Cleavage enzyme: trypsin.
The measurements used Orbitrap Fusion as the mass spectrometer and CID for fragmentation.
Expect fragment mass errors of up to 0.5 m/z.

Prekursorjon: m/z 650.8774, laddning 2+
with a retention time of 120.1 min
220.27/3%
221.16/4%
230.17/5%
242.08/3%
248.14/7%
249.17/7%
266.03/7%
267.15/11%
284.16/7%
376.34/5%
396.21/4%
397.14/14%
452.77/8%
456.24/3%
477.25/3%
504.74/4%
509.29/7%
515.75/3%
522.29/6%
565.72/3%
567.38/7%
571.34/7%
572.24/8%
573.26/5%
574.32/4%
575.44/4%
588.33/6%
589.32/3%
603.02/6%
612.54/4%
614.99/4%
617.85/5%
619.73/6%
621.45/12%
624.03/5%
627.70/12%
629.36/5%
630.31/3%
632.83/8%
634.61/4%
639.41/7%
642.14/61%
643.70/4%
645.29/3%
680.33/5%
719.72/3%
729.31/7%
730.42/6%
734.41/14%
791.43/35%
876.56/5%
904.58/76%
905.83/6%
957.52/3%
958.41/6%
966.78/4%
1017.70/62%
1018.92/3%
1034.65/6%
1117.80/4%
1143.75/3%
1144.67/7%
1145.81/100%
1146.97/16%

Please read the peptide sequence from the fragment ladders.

Precursor m/z 650.8774, charge 2+, neutral mass 1299.740 Da.

y ions read from the C-terminal end; the starting point is water plus a proton (19.018):
y2 284.16: +265.14 = a gap, perhaps H + Q
y3 397.14: +112.98 = L/I
y5 567.38: +170.24 = a gap, perhaps A + V, or G + L/I
y6 680.33: +112.95 = L/I
Remaining mass between the last y ion and MH+: 620.42 = a gap that this step does not resolve

b series read N-terminus first; origin at a proton (1.007):
b2 522.29: +521.28 = a gap, perhaps E + Y, after taking off the terminal +229.16
b3 621.45: +99.16 = V
b4 734.41: +112.96 = L/I
b5 791.43: +57.02 = G
b6 904.58: +113.15 = L/I
b7 1017.70: +113.12 = L/I
b8 1145.81: +128.11 = Q
From: last b ion; to: whole peptide (MH+ - H2O); difference: 136.93 = H

That gives <gap 521.28>VLGLLQH; these steps do not settle the rest. L = Leu or Ile.

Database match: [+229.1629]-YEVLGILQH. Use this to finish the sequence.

[+229.1629]-YE accounts for the 521.28 gap (calc. 521.269).
Its calculated mass is 1299.739 Da, and the precursor gives 1299.740.

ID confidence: 0.99
Ion assignments: y2-NH3 267.15; y2 284.16; y3 397.14; b2 522.29; y5 567.38; b3 621.45; prec-H2O²⁺ 642.14; y6 680.33; b4 734.41; b5 791.43; b6 904.58; b7 1017.70; b8 1145.81; b8 iso1 1146.97